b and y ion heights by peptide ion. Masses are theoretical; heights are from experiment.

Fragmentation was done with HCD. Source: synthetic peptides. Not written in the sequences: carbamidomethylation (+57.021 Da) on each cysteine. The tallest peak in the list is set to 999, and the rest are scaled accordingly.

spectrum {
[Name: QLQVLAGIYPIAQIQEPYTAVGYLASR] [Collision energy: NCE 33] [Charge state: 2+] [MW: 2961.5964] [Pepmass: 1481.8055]
|idx|m/z|I(rel)|ion|
|-----|-----|-----|-----|
|1|175.119|154|y1|
|2|242.150|400|b2|
|3|333.188|175|y3|
|4|370.208|703|b3|
|5|446.272|124|y4|
|6|469.277|384|b4|
|7|582.361|214|b5|
|8|653.398|122|b6|
|9|666.357|205|y6|
|10|710.420|427|b7|
|11|765.425|218|y7|
|12|823.504|225|b8|
|13|836.462|212|y8|
|14|1197.626|999|y11|
|15|1326.669|248|y12|
|16|1454.727|392|y13|
|17|1567.812|256|y14|
|18|1695.870|261|y15|
|19|1766.907|314|y16|
|20|1977.044|699|y18|
}

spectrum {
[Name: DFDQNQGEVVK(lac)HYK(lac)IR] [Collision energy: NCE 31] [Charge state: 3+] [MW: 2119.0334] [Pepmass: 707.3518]
|idx|m/z|I(rel)|ion|
|-----|-----|-----|-----|
|1|175.119|855|y1|
|2|263.103|999|b2|
|3|288.203|213|y2|
|4|378.130|430|b3|
|5|394.724|223|y5++|
|6|488.319|346|y3|
|7|494.782|349|y6++|
|8|506.188|63|b4|
|9|544.317|194|y7++|
|10|593.851|394|y8++|
|11|620.231|118|b5|
|12|651.382|611|y4|
|13|658.372|164|y9++|
|14|686.883|993|y10++|
|15|735.336|38|b12++|
|16|748.290|31|b6|
|17|750.912|256|y11++|
|18|788.441|923|y5|
|19|805.311|6|b7|
|20|807.934|762|y12++|
|21|871.963|123|y13++|
|22|929.476|483|y14++|
|23|988.557|703|y6|
|24|1003.010|9|y15++|
|25|1033.422|22|b9|
|26|1087.626|375|y7|
|27|1132.491|16|b10|
|28|1186.694|160|y8|
|29|1315.737|50|y9|
|30|1372.758|204|y10|
|31|1500.817|41|y11|
}

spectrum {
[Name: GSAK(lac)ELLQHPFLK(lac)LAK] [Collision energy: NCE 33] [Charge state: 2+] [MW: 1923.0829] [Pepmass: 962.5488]
|idx|m/z|I(rel)|ion|
|-----|-----|-----|-----|
|1|145.061|42|b2|
|2|147.113|206|y1|
|3|216.098|37|b3|
|4|218.150|328|y2|
|5|331.234|262|y3|
|6|416.214|205|b4|
|7|531.350|212|y4|
|8|545.257|222|b5|
|9|644.434|203|y5|
|10|658.341|183|b6|
|11|690.424|56|y11++|
|12|754.945|31|y12++|
|13|771.425|143|b7|
|14|791.503|84|y6|
|15|853.977|28|b14++|
|16|855.003|82|y13++|
|17|888.555|999|y7|
|18|899.483|76|b8|
|19|1025.614|396|y8|
|20|1036.542|302|b9|
|21|1153.673|197|y9|
|22|1266.757|330|y10|
|23|1280.663|88|b11|
|24|1379.841|216|y11|
|25|1393.747|102|b12|
|26|1508.884|176|y12|
|27|1593.864|102|b13|
|28|1706.948|40|b14|
}

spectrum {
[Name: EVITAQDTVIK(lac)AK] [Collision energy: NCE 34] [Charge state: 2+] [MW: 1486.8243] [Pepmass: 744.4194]
|idx|m/z|I(rel)|ion|
|-----|-----|-----|-----|
|1|147.113|157|y1|
|2|218.150|163|y2|
|3|229.118|999|b2|
|4|342.202|160|b3|
|5|418.266|654|y3|
|6|443.250|68|b4|
|7|487.779|45|y8++|
|8|531.350|452|y4|
|9|573.822|22|y10++|
|10|630.364|25|y11++|
|11|630.419|159|y5|
|12|731.466|277|y6|
|13|846.493|483|y7|
|14|974.552|459|y8|
|15|1045.589|639|y9|
|16|1146.636|849|y10|
|17|1259.721|164|y11|
}

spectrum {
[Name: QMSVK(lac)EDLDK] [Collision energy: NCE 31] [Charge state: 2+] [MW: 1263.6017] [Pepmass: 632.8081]
|idx|m/z|I(rel)|ion|
|-----|-----|-----|-----|
|1|147.113|761|y1|
|2|260.106|160|b2|
|3|262.140|407|y2|
|4|347.138|59|b3|
|5|375.224|367|y3|
|6|410.208|206|y6++|
|7|446.207|73|b4|
|8|459.743|68|y7++|
|9|490.251|444|y4|
|10|502.242|12|b8++|
|11|503.259|120|y8++|
|12|568.779|17|y9++|
|13|619.293|664|y5|
|14|775.365|5|b6|
|15|819.409|999|y6|
|16|890.392|18|b7|
|17|918.478|246|y7|
|18|1005.510|760|y8|
|19|1118.503|45|b9|
|20|1136.550|81|y9|
}

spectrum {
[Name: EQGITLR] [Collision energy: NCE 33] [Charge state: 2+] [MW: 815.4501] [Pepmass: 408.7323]
|idx|m/z|I(rel)|ion|
|-----|-----|-----|-----|
|1|175.119|382|y1|
|2|251.671|6|y4++|
|3|258.108|24|b2|
|4|288.203|235|y2|
|5|315.130|9|b3|
|6|389.251|864|y3|
|7|502.335|107|y4|
|8|559.356|999|y5|
|9|687.415|26|y6|
}